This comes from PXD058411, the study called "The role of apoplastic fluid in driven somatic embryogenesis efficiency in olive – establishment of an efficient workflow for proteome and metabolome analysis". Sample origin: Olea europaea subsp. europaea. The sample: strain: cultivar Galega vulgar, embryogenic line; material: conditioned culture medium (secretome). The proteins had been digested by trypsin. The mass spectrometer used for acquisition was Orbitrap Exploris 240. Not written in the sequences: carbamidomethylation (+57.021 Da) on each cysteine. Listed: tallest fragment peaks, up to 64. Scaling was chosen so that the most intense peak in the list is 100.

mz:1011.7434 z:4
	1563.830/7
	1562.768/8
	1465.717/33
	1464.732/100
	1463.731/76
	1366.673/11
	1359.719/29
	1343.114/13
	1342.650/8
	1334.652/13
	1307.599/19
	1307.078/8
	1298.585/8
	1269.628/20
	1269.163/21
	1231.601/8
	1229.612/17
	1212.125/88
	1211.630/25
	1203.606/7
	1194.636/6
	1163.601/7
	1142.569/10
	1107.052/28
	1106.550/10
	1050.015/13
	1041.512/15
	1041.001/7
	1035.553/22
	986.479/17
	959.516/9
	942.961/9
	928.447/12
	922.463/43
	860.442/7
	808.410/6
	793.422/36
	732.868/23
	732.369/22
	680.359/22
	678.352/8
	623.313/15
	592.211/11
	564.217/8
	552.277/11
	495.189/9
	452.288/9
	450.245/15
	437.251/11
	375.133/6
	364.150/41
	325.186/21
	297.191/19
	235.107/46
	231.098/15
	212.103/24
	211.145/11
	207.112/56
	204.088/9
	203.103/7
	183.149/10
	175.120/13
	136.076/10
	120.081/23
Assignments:
m/z 175.120: y1
m/z 437.251: y3
m/z 552.277: y4
m/z 623.313: y5
m/z 793.422: y7
m/z 922.463: y8
m/z 1035.553: y9
m/z 1359.719: y13
m/z 680.359: y13++
m/z 808.410: y16++
m/z 231.098: b2
m/z 1307.078: b22++
m/z 942.961: y19-NH3++
m/z 1298.585: b22-NH3++
m/z 203.103: a2
m/z 212.103: internal PGG
m/z 325.186: internal PGGL
m/z 136.076: immonium Y
Likeliest peptide: TEITGVLYHEM[Oxidation]THIWQWNGN[Deamidated]GQAPGGLIEGIADYVR with an M+1 precursor 40%; TEITGVLYHEM[Oxidation]THIWQWN[Deamidated]GNGQAPGGLIEGIADYVR with an M+1 precursor 40%; something unlisted 20%
Measured neutral mass: 4042.944 Da (M+1 peak)